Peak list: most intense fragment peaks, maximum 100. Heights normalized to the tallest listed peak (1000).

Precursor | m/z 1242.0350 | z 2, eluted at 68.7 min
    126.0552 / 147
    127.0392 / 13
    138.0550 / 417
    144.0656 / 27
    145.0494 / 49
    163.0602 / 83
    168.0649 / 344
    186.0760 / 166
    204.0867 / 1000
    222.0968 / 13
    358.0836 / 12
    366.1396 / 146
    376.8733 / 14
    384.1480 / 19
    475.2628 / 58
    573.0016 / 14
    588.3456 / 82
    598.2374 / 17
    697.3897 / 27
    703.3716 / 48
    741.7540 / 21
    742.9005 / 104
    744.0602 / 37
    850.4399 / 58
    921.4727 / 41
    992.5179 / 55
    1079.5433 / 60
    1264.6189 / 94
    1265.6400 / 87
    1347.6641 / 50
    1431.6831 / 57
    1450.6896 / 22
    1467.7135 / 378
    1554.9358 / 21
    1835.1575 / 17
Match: N[Glycan:HexNAc2Hex5]ASAAFDISVNR at M+2 [0.90]
PTMs: an N-glycan of composition HexNAc2Hex5 on N1
Share of listed intensity explained: 78%
Cleavages seen: 7 of 11
Neutral mass: 2482.055 Da (M+2 peak)
Residues whose order the peaks leave open: N1-A2, S9-R12
Ions assigned: 475.2628 y4, 588.3456 y5, 703.3716 y6, 850.4399 y7, 921.4727 y8, 992.5179 y9, 1079.5433 y10, 138.0550 HexNAc fragment oxonium, 144.0656 HexNAc fragment oxonium, 168.0649 HexNAc-2H2O oxonium, 186.0760 HexNAc-H2O oxonium, 204.0867 HexNAc oxonium, 366.1396 HexHexNAc oxonium, 1264.6189 Y0, 1467.7135 Y1

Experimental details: organism=Cercospora armoraciae. Sample details: material: hyphal exudate droplets; medium: potato dextrose agar; time: 20 days growth. Proteins were cut into peptides with trypsin. Recorded on Orbitrap Fusion Lumos.